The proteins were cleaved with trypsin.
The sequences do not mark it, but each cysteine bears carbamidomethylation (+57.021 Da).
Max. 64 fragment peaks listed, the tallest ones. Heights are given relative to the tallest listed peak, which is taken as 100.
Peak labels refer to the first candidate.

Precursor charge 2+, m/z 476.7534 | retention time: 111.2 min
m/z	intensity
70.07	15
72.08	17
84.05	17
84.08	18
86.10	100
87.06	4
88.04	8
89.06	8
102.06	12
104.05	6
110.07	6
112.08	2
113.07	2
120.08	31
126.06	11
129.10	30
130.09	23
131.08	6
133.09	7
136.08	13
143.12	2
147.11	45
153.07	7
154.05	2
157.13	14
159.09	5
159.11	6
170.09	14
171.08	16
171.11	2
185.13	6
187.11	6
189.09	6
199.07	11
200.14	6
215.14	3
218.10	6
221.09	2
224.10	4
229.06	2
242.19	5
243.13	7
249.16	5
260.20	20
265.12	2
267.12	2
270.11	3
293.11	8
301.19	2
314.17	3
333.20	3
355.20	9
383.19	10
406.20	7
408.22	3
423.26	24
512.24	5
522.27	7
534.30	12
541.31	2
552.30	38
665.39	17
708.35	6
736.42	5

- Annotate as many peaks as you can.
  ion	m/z
imm(E-H2O)	84.05
imm(K-NH3)	84.08
imm(L/I)	86.10
a1	102.06
y1-H2O	129.10
y1-NH3	130.09
imm(Y)	136.08
y1	147.11
internal AL-CO	157.13
internal AL	185.13
a2	189.09
b2-H2O	199.07
internal LE-CO	215.14
y2-H2O	242.19
internal LE	243.13
y2	260.20
internal EY-CO	265.12
b3-H2O	270.11
internal EY	293.11
internal ALE	314.17
y5++	333.20
b4-H2O	383.19
internal LEY	406.20
y3	423.26
b5-H2O	512.24
y4-H2O	534.30
y4	552.30
y5	665.39
y6	736.42

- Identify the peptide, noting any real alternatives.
  ESALEYLK
Estimated confidence: almost certain, 99%